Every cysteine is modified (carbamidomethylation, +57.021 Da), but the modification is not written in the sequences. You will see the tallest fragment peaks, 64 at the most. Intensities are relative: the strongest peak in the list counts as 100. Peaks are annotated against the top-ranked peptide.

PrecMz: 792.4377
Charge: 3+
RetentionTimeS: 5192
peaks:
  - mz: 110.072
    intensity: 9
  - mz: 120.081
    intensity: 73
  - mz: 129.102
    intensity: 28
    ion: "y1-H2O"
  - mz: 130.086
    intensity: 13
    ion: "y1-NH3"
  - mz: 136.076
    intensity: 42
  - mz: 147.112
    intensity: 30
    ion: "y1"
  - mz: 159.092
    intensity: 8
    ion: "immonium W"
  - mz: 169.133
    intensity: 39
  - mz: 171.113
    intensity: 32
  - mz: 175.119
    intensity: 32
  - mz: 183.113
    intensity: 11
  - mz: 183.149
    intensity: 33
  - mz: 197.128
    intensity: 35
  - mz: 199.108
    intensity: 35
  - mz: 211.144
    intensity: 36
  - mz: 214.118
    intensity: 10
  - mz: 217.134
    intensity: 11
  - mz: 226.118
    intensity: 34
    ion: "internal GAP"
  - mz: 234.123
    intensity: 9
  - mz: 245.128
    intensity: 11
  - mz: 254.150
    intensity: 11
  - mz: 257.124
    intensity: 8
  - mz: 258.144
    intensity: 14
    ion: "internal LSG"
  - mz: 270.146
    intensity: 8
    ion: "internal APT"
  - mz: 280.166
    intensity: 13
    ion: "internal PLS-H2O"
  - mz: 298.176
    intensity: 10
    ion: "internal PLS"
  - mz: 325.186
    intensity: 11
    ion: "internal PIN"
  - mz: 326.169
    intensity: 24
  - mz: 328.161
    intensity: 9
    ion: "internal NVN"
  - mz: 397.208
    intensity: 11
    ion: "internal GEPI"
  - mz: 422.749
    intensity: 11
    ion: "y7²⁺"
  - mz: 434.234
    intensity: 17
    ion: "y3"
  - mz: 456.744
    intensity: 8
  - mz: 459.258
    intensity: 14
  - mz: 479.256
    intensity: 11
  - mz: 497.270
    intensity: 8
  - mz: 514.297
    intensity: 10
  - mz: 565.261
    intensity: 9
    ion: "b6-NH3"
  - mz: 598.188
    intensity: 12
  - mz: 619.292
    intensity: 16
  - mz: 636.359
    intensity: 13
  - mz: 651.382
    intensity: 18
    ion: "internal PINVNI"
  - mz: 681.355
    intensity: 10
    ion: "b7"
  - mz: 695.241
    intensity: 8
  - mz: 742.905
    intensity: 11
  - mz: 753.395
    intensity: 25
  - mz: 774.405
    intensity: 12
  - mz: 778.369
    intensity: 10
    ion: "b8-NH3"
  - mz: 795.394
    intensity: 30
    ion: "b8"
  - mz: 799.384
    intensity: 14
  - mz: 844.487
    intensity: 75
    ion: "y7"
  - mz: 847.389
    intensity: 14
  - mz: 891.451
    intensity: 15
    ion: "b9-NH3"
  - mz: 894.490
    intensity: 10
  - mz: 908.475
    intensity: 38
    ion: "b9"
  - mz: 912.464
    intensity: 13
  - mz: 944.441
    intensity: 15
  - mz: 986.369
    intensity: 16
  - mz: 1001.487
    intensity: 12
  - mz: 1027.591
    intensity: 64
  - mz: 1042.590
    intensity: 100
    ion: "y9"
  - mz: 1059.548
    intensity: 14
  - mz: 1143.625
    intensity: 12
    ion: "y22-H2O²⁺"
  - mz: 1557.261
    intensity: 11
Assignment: AGEPINVNIPLSGAPTPTIVWTK 90%
PTMs: none
Elemental formula: C109H175N27O32
Calculated mass: 2374.2896 Da
Precursor mass error: +0.7 ppm
Intensity explained: 40%
Backbone bonds with an ion: 7 of 22
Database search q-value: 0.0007
Source protein: non-specific serine/threonine protein kinase (LOC409821, A0A7M7KXL5)
Location: 6801-6823
Measured neutral mass: 2374.291 Da

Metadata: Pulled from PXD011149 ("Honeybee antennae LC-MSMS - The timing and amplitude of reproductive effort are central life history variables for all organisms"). The sample was obtained from Apis mellifera. The peptides come from proteins digested with trypsin. Instrument = Q Exactive.